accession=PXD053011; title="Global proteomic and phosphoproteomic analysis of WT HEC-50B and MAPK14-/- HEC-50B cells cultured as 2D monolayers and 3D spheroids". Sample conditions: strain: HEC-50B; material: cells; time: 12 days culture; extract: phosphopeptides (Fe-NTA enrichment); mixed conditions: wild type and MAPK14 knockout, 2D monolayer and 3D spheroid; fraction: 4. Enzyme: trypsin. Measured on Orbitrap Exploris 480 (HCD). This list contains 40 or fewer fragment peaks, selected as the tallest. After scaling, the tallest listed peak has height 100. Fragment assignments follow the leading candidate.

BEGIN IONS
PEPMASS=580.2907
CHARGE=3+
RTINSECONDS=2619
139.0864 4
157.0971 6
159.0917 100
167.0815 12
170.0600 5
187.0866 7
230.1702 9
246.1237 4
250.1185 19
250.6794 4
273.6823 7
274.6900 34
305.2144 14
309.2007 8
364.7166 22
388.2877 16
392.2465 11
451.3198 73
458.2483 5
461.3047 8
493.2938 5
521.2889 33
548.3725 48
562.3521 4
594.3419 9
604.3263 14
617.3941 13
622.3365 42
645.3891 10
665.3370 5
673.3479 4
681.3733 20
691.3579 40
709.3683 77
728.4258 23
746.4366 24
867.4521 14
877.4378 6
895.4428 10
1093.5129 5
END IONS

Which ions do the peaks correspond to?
{"451.3198": "y1", "548.3725": "y2", "274.6900": "y2²⁺", "392.2465": "b1", "521.2889": "b2", "622.3365": "b3", "709.3683": "b4", "895.4428": "b5", "617.3941": "y3-H3PO4", "309.2007": "y3-H3PO4²⁺", "746.4366": "y4-H3PO4", "604.3263": "b3-H2O", "691.3579": "b4-H2O", "877.4378": "b5-H2O", "1093.5129": "b7-H3PO4", "493.2938": "a2", "594.3419": "a3", "681.3733": "a4", "867.4521": "a5", "159.0917": "immonium W", "305.2144": "whole tag"}

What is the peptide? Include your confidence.
(+304.21)-SETSWES(+79.97)PK(+304.21) (0.99)

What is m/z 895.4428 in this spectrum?
That's b5 at m/z 895.4428, in other words the first 5 residues (SETSW), charge 1+.

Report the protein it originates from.
Protein LYRIC (MTDH, Q86UE4), residues 562 to 570.

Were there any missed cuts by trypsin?
It has none.